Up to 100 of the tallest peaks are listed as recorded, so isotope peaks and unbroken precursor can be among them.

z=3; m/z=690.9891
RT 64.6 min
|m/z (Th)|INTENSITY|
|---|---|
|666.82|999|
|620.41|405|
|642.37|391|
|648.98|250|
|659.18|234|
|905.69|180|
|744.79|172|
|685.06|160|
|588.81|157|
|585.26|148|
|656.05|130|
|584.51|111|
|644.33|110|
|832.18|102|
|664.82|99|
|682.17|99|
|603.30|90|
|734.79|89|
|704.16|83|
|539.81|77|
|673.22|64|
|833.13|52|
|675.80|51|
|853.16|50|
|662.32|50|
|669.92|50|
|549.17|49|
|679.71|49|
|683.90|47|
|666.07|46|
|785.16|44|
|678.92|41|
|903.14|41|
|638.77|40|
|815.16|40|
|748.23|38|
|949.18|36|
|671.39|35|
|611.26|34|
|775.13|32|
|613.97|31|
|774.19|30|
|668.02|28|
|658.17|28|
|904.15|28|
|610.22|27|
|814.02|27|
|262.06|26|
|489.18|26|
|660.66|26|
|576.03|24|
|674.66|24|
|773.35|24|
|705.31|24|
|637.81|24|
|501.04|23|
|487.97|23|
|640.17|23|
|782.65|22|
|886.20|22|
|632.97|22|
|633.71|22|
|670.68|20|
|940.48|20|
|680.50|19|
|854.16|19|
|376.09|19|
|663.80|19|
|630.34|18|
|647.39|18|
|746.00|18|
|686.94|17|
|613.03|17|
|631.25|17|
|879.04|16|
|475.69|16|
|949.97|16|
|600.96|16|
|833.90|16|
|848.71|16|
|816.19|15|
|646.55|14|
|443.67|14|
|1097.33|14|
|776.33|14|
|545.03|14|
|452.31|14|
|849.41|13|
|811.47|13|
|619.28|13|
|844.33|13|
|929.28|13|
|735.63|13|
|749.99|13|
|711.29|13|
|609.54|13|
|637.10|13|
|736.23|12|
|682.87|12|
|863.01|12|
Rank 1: [TMT6plex]-C[Carbamidomethyl]SSC[Carbamidomethyl]EPFAAGATNNLSR, very likely, 90%
Monoisotopic mass: 2069.9462 Da
Precursor mass error: -0.3 ppm
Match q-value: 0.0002
Taxon: Mus musculus
Fragment ions: y2 = 262.06 | y4 = 489.18 | b8(2+) = 584.51 | y5 = 603.30 | b9(2+) = 620.41 | b10(2+) = 648.98 | parent-H2O(3+) = 685.06 | y6 = 704.16 | y6 iso1 = 705.31 | b12(2+) = 734.79 | y7 = 775.13 | y7 iso1 = 776.33 | y8 = 832.18 | y8 iso1 = 833.13 | b5 = 853.16 | b5 iso1 = 854.16 | b15(2+) = 905.69

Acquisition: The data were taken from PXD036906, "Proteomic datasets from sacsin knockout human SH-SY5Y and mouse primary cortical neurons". Organism of origin: Mus musculus. Cleavage enzyme: trypsin. Fragment ions were generated by CID. Fragment tolerance: 0.5 m/z.